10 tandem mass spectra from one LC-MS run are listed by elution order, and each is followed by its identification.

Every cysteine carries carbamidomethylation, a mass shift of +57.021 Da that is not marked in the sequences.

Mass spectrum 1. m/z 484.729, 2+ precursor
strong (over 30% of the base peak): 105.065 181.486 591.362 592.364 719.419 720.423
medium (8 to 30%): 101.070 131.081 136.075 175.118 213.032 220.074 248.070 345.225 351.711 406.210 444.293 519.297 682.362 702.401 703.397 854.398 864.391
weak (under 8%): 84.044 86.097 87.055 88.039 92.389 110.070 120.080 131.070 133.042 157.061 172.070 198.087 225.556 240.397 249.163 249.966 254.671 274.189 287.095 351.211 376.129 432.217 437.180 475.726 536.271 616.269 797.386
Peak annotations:
- 406.21: y3
- 519.30: y4
- 682.36: y5
- 797.39: y6
- 854.40: y7
- 172.07: b2
- 287.10: b3
- 87.06: a1
- 475.73: precursor-H2O++
- 86.10: imm L/I
- 88.04: imm D
- 133.04: imm C(cam)
- 136.08: imm Y
Best candidate: NGDYLCVK
Reliability: strong
Other possibilities: none found
Protein's organism: Homo sapiens
Another precursor seems to contribute: SCQFVAVR, charge 2, m/z 483.74; its peaks: y1 175.12, b2 248.07, y3 345.23, b3 376.13, y4 444.29, y5 591.36, y6 719.42

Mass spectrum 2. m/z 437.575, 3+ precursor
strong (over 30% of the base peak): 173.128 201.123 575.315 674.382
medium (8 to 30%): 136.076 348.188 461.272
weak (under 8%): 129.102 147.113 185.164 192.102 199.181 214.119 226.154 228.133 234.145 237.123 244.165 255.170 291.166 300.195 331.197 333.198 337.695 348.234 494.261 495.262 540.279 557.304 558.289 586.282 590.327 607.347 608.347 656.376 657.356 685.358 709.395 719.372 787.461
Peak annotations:
- 147.11: y1
- 575.32: y5
- 674.38: y6
- 337.70: y6++
- 787.46: y7
- 557.30: y5-H2O
- 558.29: y5-NH3
- 656.38: y6-H2O
- 657.36: y6-NH3
- 136.08: imm Y
Best candidate: GRYFIVEADIK
Reliability: strong
Other possibilities: none found
Protein's organism: Homo sapiens

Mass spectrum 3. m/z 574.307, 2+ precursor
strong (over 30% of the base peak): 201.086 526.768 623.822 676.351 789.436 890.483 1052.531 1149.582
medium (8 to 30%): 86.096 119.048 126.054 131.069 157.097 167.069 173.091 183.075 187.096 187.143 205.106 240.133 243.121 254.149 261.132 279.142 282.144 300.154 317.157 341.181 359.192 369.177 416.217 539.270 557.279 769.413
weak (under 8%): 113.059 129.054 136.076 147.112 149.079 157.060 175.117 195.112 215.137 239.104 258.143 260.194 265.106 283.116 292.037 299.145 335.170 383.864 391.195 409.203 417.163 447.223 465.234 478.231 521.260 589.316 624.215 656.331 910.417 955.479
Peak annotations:
- 175.12: y1
- 391.20: y3
- 478.23: y4
- 890.48: y8
- 258.14: b2
- 240.13: b2-H2O
- 955.48: b9-H2O
Best candidate: KEVNAKSSER
Reliability: strong
Other possibilities: none found
Protein's organism: Homo sapiens

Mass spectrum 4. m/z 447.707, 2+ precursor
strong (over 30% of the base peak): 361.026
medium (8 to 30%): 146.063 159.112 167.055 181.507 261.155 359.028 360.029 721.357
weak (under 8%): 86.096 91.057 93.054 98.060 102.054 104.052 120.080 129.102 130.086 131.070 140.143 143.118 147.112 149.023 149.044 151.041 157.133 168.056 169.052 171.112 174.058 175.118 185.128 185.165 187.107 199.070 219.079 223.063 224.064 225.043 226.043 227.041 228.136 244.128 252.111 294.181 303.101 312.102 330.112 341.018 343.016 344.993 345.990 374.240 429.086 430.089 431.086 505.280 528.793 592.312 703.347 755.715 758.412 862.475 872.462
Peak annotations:
- 147.11: y1
- 261.16: y2
- 374.24: y3
- 505.28: y4
- 592.31: y5
- 721.36: y6
- 174.06: b1
- 303.10: b2
- 129.10: y1-H2O
- 130.09: y1-NH3
- 244.13: y2-NH3
- 703.35: y6-H2O
- 146.06: a1
- 86.10: imm L/I
- 102.05: imm E
- 104.05: imm M
Best candidate: [+42.0106]-MESMLNK
Reliability: very strong
Other possibilities: none found

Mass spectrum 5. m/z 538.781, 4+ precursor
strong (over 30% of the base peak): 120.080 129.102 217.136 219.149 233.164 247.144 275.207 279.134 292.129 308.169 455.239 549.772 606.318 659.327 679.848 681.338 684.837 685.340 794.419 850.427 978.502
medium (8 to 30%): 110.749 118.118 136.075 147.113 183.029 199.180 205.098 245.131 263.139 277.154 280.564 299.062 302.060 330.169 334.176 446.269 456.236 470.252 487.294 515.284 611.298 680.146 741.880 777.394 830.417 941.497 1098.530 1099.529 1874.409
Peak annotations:
- 147.11: y1
- 681.34: y5
- 606.32: y10++
- 741.88: y13++
- 777.39: y14++
- 941.50: b9
- 129.10: y1-H2O
- 277.15: y2-NH3
- 120.08: imm F
Best candidate: RELAEATGLTTTQVSNWFK
Reliability: strong
Other possibilities: none found

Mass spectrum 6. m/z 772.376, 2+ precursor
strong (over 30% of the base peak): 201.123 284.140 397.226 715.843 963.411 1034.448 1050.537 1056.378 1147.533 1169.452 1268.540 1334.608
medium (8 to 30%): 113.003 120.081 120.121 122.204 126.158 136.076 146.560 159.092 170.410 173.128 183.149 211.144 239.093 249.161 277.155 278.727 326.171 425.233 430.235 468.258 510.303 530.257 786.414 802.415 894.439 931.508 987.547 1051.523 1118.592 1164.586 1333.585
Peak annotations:
- 963.41: y8
- 1034.45: y9
- 1147.53: y10
- 715.84: y12++
- 211.14: b2
- 397.23: b3
- 510.30: b4
- 183.15: a2
- 468.26: int(PWIA)
- 159.09: imm W
Best candidate: IPWIAPECVEDSK
Reliability: strong
Other possibilities: none found
Protein's organism: Homo sapiens

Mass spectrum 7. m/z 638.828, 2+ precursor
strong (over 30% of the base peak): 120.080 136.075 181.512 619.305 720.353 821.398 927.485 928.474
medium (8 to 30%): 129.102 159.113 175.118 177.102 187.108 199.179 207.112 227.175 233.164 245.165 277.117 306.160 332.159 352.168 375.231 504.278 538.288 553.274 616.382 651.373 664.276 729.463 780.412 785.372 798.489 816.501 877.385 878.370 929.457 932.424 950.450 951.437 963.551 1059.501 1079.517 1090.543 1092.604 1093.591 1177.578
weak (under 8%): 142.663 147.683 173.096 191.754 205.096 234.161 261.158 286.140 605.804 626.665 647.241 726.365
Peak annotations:
- 538.29: y4
- 651.37: y5
- 780.41: y6
- 927.49: y7
- 1090.54: y8
- 1177.58: y9
- 187.11: b2
- 129.10: y1-H2O
- 332.16: b3-H2O
- 159.11: a2
- 120.08: imm F
- 136.08: imm Y
Best candidate: VSYFEIYLDK
Reliability: very strong
Other possibilities: none found
Another precursor seems to contribute: KLFIGGLSFETTDESLR, charge 3, m/z 638.34; its peaks: y1 175.12, y4 504.28, b6 616.38, y5 619.31, y6 720.35, b7 729.46, b8 816.50, y7 821.40, b10 1092.60

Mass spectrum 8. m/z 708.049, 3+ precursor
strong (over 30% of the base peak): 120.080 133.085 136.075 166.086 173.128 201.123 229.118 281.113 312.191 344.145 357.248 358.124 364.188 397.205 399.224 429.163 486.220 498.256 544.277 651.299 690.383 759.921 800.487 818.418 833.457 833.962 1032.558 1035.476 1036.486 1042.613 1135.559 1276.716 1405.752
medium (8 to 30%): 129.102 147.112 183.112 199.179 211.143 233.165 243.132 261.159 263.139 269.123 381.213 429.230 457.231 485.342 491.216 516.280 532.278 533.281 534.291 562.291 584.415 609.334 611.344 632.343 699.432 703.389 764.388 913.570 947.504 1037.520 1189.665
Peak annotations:
- 147.11: y1
- 357.25: y3
- 485.34: y4
- 584.42: y5
- 699.43: y6
- 800.49: y7
- 913.57: y8
- 1042.61: y9
- 1189.67: y10
- 1276.72: y11
- 1405.75: y12
- 703.39: y12++
- 759.92: y13++
- 833.46: y14++
- 947.50: y16++
- 229.12: b2
- 344.15: b3
- 457.23: b4
- 129.10: y1-H2O
- 201.12: a2
- 429.23: a4
- 491.22: int(DDLF)
- 120.08: imm F
- 833.96: y14++ isotope
Best candidate: LDDLFLESFEITDVKPLK
Reliability: very strong
Other possibilities: none found
Protein's organism: Homo sapiens

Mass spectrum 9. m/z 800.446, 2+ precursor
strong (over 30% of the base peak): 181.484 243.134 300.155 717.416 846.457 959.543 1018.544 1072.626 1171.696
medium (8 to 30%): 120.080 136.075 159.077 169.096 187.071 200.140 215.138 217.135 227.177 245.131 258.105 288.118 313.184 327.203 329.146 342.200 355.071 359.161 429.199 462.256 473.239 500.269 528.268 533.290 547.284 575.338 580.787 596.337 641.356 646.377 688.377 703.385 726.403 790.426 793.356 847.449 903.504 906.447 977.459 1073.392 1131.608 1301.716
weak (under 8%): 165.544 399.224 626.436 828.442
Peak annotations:
- 462.26: y4
- 575.34: y5
- 646.38: y6
- 717.42: y7
- 846.46: y8
- 959.54: y9
- 1072.63: y10
- 1171.70: y11
- 187.07: b2
- 300.16: b3
- 429.20: b4
- 528.27: b5
- 641.36: b6
- 828.44: y8-H2O
- 159.08: a2
- 500.27: a5
- 215.14: int(EL-CO)
- 227.18: int(LL)
- 243.13: int(EL)
- 342.20: int(LEV)
Best candidate: GELEVLLEAAIDLSK
Reliability: very strong
Other possibilities: none found
Protein's organism: Homo sapiens

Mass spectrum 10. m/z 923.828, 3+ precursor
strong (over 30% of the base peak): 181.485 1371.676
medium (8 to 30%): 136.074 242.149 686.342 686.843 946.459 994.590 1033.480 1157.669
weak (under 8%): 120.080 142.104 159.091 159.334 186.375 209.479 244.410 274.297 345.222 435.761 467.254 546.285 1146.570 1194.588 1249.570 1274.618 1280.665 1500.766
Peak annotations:
- 345.22: y3
- 946.46: y8
- 1033.48: y9
- 1146.57: y10
- 1274.62: y12
- 1371.68: y13
- 686.34: y13++
- 242.15: b2
- 994.59: b9
- 1157.67: b10
- 136.07: imm Y
- 686.84: y13++ isotope
Best candidate: LQVGQELLLYLGAPGAISDLEEDLGR
Reliability: strong
Other possibilities: none found
Protein's organism: Homo sapiens

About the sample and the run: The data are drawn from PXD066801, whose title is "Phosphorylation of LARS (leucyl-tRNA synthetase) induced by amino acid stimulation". The sample under study is from Homo sapiens. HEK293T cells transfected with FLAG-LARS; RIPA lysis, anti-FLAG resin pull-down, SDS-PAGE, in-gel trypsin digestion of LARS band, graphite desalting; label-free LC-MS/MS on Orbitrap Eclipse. Conditions of this sample: strain: HEK293T; material: cells; genotype: overexpression of FLAG-tagged LARS; extract: anti-FLAG affinity purification, in-gel digest of LARS band. The proteins were cleaved with trypsin. For these measurements the instrument was Orbitrap Eclipse.